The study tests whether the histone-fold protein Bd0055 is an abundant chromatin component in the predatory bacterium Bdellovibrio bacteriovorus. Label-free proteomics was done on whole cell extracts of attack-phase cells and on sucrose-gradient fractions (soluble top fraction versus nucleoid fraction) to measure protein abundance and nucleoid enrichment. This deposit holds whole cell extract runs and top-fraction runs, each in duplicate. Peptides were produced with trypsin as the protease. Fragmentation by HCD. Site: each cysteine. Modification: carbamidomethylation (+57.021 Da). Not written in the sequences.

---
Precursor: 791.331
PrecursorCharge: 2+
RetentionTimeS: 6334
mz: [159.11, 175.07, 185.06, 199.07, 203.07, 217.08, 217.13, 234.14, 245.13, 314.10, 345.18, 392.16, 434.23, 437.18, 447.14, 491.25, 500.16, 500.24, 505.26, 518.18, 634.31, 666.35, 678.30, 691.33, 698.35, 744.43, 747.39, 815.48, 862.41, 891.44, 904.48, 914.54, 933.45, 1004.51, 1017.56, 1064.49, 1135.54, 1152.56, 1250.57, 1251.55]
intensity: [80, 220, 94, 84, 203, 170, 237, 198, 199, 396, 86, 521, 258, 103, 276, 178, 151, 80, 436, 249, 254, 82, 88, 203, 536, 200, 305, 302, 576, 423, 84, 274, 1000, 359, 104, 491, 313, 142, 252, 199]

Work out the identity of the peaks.
933.45 y9+, 862.41 y8+, 1064.49 y10+, 505.26 y5+, 314.10 b3-H2O+, 1135.54 y11+, 747.39 y7+, 447.14 b4+, 434.23 y4+, 634.31 y6+, 1250.57 y12+, 518.18 b5+, 175.07 a2+, 203.07 b2+, 234.14 y2+, 217.08 internal-SE, 500.16 b5-H2O+, 185.06 b2-H2O+, 345.18 y3-H2O+, 199.07 internal-SE-H2O

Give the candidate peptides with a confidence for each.
#1 DSEDAMADLEAAESK (prob. 99%)

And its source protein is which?
Type 2 DNA topoisomerase 6 subunit B (top6B, Q6MJB6, Bdellovibrio bacteriovorus), residues 516 to 530.

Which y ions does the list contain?
y2, y4, y5, y6, y7, y8, y9, y10, y11 and y12.